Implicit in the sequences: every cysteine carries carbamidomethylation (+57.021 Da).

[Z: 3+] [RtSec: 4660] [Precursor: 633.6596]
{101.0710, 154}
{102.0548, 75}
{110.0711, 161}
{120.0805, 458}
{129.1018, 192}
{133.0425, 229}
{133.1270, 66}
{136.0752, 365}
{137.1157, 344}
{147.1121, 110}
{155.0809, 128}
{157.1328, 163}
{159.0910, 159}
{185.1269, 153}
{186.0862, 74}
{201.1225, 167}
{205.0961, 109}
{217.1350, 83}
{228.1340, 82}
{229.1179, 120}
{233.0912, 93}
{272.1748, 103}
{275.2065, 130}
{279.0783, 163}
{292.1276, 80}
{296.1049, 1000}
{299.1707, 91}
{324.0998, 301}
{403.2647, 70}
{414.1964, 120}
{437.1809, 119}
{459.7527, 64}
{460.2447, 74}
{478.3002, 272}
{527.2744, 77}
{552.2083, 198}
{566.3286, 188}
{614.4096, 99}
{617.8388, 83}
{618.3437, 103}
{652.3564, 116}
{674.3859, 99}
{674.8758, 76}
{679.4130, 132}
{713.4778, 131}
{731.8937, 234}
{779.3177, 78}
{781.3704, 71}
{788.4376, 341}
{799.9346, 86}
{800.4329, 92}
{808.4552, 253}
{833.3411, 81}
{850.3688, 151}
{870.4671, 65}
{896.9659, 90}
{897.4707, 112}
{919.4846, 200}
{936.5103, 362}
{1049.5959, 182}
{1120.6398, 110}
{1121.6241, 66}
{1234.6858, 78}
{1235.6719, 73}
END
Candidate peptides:
1. CYLDINALQELYQKK (confidence 0.99)
Theoretical neutral mass: 1897.9608 Da | Explained intensity: 67% | Order not shown by the fragments: C1-Y2
Fragment annotation: 101.0710 = immonium Q; 102.0548 = immonium E; 129.1018 = y1-H2O; 133.0425 = a1; 136.0752 = immonium Y; 147.1121 = y1; 157.1328 = internal AL-CO; 185.1269 = internal AL; 186.0862 = internal NA; 201.1225 = internal LD-CO; 228.1340 = internal IN; 229.1179 = internal LD; 275.2065 = y2; 292.1276 = internal YQ; 296.1049 = a2; 299.1707 = internal INA; 324.0998 = b2; 403.2647 = y3; 414.1964 = internal DINA; 437.1809 = b3; 459.7527 = y7-H2O^2; 460.2447 = y7-NH3^2; 552.2083 = b4; 566.3286 = y4; 617.8388 = y10^2; 618.3437 = y10^2 13C; 674.3859 = y11^2; 679.4130 = y5; 731.8937 = y12^2; 788.4376 = y13^2; 808.4552 = y6; 833.3411 = b7-NH3; 850.3688 = b7; 919.4846 = y7-NH3; 936.5103 = y7; 1049.5959 = y8; 1120.6398 = y9; 1234.6858 = y10

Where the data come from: Taxonomy: Homo sapiens. Recorded for this sample: extract: whole proteome; method: triplex SILAC (light/medium/heavy), basic reversed-phase fractionation, Q Exactive; silac mix: light lenalidomide 1 uM, medium lenalidomide 10 uM, heavy DMSO; fraction: 21. The peptides result from digestion with trypsin. MS/MS fragmentation: HCD.